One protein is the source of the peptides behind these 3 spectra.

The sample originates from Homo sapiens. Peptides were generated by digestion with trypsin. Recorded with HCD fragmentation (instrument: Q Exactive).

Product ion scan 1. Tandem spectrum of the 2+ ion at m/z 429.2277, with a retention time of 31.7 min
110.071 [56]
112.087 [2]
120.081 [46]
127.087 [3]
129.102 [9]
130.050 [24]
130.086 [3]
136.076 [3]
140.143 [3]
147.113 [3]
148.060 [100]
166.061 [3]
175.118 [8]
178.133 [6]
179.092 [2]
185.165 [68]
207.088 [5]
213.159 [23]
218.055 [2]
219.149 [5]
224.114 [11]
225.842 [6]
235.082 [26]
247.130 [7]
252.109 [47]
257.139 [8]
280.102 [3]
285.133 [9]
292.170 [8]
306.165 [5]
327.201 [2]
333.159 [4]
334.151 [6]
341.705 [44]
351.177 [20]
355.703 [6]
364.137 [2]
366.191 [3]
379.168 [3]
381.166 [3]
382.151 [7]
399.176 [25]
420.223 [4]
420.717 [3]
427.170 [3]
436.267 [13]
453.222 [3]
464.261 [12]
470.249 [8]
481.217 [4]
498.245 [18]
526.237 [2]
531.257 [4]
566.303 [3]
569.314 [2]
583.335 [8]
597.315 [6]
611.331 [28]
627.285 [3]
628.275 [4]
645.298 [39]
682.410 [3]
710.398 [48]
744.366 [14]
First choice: LVNHFVE 0.98
Explained peaks: y1 (148.060) | a2 (185.165) | H immonium (110.071) | b6 (710.398) | int. NH (252.109) | F immonium (120.081) | y5 (645.298) | b5 (611.331) | int. NHF (399.176) | y1-H2O (130.050) | b2 (213.159) | int. VNH (351.177) | int. VNHF (498.245) | y6 (744.366) | a4 (436.267) | b4 (464.261) | int. NH-CO (224.114) | int. HF (285.133) | int. HF-CO (257.139) | a5 (583.335) | y2 (247.130) | b6²⁺ (355.703) | b5²⁺ (306.165) | y5-NH3 (628.275) | p-H2O²⁺ (420.223) | y4 (531.257) | y5-H2O (627.285) | p-NH3²⁺ (420.717) | b3 (327.201)

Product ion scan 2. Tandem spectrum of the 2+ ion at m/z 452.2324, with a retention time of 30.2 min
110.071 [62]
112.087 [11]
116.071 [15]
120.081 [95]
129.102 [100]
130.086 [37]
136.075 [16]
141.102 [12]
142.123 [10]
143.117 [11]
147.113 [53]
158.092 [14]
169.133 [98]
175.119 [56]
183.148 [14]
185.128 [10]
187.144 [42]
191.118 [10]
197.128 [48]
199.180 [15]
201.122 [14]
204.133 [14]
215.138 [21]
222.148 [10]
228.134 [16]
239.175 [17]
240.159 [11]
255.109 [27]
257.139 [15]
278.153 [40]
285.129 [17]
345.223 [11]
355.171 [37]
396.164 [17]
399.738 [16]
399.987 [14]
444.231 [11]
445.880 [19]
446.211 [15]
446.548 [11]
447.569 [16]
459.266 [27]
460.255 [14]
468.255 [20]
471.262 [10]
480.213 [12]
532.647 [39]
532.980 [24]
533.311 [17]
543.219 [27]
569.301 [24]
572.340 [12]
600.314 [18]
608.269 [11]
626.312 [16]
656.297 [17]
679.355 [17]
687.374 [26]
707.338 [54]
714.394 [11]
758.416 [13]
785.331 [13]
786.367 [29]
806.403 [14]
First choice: PVVQSDMK 0.99
Explained peaks: y1-H2O (129.102) | a2 (169.133) | y6 (707.338) | y1 (147.113) | b2 (197.128) | y2 (278.153) | y1-NH3 (130.086) | b6 (626.312) | y7 (806.403) | y4 (480.213) | y5 (608.269)

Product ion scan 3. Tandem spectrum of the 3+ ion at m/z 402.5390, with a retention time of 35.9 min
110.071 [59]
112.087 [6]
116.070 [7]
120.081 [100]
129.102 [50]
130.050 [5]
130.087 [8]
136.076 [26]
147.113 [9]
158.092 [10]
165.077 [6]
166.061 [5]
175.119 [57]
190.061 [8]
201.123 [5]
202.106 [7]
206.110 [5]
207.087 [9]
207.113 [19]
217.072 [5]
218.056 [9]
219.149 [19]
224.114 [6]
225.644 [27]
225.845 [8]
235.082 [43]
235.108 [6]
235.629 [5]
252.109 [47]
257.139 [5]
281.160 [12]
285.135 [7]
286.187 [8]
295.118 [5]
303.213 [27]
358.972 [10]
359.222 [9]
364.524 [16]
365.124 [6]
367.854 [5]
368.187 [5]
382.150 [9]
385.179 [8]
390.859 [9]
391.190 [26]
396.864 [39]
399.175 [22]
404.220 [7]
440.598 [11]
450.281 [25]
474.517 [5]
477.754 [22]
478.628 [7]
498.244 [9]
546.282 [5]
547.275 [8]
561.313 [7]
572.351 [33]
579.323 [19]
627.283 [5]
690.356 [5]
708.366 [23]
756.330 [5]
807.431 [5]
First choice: NHFVEEFKR 0.99
Explained peaks: F immonium (120.081) | H immonium (110.071) | y1 (175.119) | b2 (252.109) | b2-NH3 (235.082) | p-NH3³⁺ (396.864) | y3²⁺ (225.644) | y2 (303.213) | y3 (450.281) | y5 (708.366) | b3 (399.175) | y7²⁺ (477.754) | y4 (579.323) | y8³⁺ (364.524) | y4-H2O²⁺ (281.160) | y1-NH3 (158.092) | b4 (498.244) | b3-NH3 (382.150) | y2-NH3 (286.187) | int. HF (285.135) | y4-H2O (561.313) | y6²⁺ (404.220) | R-NH3 immonium (112.087) | a2 (224.114) | y5-H2O (690.356) | y8²⁺ (546.282) | b6 (756.330) | b5 (627.283) | y6 (807.431) | int. HF-CO (257.139)

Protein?
Heat shock 70 kDa protein 1A (HSPA1A, P0DMV8).

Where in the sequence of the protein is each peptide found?
PVVQSDMK (81-88), LVNHFVE (237-243), NHFVEEFKR (239-247).

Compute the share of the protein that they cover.
covered=19; length=641 residues; coverage=3%